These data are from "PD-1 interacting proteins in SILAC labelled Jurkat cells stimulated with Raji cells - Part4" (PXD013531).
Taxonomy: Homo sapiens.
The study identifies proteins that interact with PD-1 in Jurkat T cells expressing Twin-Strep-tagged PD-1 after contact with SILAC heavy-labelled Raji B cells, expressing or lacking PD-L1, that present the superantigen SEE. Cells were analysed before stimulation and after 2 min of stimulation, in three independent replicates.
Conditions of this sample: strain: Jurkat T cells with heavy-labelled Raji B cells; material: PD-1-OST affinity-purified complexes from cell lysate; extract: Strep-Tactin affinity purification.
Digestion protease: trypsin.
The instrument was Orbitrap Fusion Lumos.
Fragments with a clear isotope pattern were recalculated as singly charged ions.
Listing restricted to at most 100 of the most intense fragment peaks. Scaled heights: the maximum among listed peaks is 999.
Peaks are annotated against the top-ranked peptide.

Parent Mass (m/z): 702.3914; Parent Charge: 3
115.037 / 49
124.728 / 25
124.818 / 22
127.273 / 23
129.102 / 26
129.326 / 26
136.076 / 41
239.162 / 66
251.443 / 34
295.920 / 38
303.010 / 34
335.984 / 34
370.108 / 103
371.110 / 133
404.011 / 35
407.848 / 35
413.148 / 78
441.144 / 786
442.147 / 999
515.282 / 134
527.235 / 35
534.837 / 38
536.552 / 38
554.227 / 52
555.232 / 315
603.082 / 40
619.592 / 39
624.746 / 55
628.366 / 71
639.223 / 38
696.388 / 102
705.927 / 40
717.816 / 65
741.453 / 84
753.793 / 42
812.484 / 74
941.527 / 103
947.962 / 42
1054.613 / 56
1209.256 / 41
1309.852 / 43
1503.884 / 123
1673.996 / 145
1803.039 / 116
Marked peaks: 515.282 -> y4 | 628.366 -> y5 +I | 741.453 -> y6 +L | 812.484 -> y7 +A | 941.527 -> y8 +E | 1054.613 -> y9 +L | 1503.884 -> y13 | 1673.996 -> y15 +GL | 1803.039 -> y16 +E | 696.388 -> precursor-18^3
Rank 1: SGGTEGLLAEK(+8.01)LEALITQTR(+10.01)
Conf.: 90%
Formula: C77[13C]12H155N19[15N]6O32
Calculated mass: 2104.1495 Da
Mass error: +1.4 ppm
Matched intensity: 22%
Cleavages seen: 9 of 19
From protein: Signal recognition particle subunit SRP68 (SRP68, Q9UHB9)
Position in protein: 267-286
Species: Homo sapiens